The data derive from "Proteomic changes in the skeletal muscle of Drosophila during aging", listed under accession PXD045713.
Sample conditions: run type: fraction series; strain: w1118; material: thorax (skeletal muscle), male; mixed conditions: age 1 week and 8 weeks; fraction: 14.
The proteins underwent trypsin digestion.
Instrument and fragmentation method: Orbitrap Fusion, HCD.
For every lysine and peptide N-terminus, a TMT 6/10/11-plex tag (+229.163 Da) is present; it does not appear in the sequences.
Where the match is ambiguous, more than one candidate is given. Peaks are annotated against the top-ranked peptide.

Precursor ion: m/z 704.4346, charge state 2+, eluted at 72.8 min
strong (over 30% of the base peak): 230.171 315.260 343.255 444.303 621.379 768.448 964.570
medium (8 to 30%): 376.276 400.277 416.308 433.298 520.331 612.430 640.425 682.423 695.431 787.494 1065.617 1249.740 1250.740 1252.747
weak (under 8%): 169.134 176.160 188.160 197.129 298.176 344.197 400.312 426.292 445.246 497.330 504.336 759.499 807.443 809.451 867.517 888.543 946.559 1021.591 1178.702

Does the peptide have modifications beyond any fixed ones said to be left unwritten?
No, there is none to report.

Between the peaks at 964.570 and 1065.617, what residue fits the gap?
They sit 101.047 apart, and that matches threonine (T) (residue mass 101.048).

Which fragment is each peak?
PV-CO internal	169.134
PV internal	197.129
cleaved tag	230.171
TPV internal	298.176
a1	315.260
b1	343.255
PVF internal	344.197
y1	376.276
a2	416.308
b2-H2O	426.292
y2	433.298
b2	444.303
TPVF internal	445.246
y3	520.331
a4	612.430
y4	621.379
b4	640.425
precursor-H2O^2	695.431
a5	759.499
y5	768.448
b5	787.494
y6	867.517
b6	888.543
y7-H2O	946.559
y7	964.570
y8	1065.617

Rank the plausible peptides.
LTPVFTSGK
Estimated confidence: 99%
Runners-up: none in contention

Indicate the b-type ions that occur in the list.
b1, b2, b4, b5 and b6.

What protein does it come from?
Cytochrome P450 6g1 (Cyp6g1, Q9V674), residues 137 to 145 (not unique: other genes encoding it, 2).

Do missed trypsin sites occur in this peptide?
No.

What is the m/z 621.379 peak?
The signal at m/z 621.379 is annotated y4: the last 4 residues (TSGK), charge 1+.